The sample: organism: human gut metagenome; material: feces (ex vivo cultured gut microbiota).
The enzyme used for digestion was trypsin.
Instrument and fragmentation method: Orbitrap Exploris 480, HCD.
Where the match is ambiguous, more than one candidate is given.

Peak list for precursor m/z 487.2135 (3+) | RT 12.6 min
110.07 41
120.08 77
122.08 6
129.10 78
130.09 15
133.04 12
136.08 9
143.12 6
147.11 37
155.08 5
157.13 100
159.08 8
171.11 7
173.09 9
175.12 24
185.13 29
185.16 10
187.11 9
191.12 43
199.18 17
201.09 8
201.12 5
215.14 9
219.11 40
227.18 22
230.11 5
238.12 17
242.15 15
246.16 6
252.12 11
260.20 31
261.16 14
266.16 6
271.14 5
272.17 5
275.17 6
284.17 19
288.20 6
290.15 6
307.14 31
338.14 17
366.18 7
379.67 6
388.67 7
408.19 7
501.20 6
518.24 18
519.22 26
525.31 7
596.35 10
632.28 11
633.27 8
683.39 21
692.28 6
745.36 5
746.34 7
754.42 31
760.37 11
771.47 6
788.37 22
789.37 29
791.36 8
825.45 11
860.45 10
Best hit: HLDHGDTFETC[Carbamidomethyl]K (0.99)
Modifications: carbamidomethylation on C11
Molecular formula: C61H90N18O22S
Monoisotopic mass: 1458.6198 Da
Error: -0.8 ppm
Intensity explained: 34%
Cleavages seen: 7 of 11
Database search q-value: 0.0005
Observed mass: 1458.619 Da
Specificity: one end was not made by the enzyme
Matched peaks:
110.07 41 imm. H
120.08 77 imm. F
122.08 6 none
129.10 78 y1-H2O
130.09 15 y1-NH3
133.04 12 imm. C(cam)
136.08 9 none
143.12 6 none
147.11 37 y1
155.08 5 none
157.13 100 none
159.08 8 none
171.11 7 none
173.09 9 none
175.12 24 none
185.13 29 none
185.16 10 none
187.11 9 none
191.12 43 none
199.18 17 none
201.09 8 none
201.12 5 none
215.14 9 none
219.11 40 none
227.18 22 none
230.11 5 none
238.12 17 none
242.15 15 none
246.16 6 none
252.12 11 b4(2+)
260.20 31 none
261.16 14 none
266.16 6 none
271.14 5 none
272.17 5 none
275.17 6 none
284.17 19 none
288.20 6 none
290.15 6 none
307.14 31 y2
338.14 17 b6(2+)
366.18 7 b3
379.67 6 b7-H2O(2+)
388.67 7 b7(2+)
408.19 7 y3
501.20 6 none
518.24 18 none
519.22 26 y4-H2O
525.31 7 none
596.35 10 none
632.28 11 none
633.27 8 none
683.39 21 none
692.28 6 none
745.36 5 none
746.34 7 none
754.42 31 none
760.37 11 none
771.47 6 none
788.37 22 none
789.37 29 none
791.36 8 none
825.45 11 none
860.45 10 none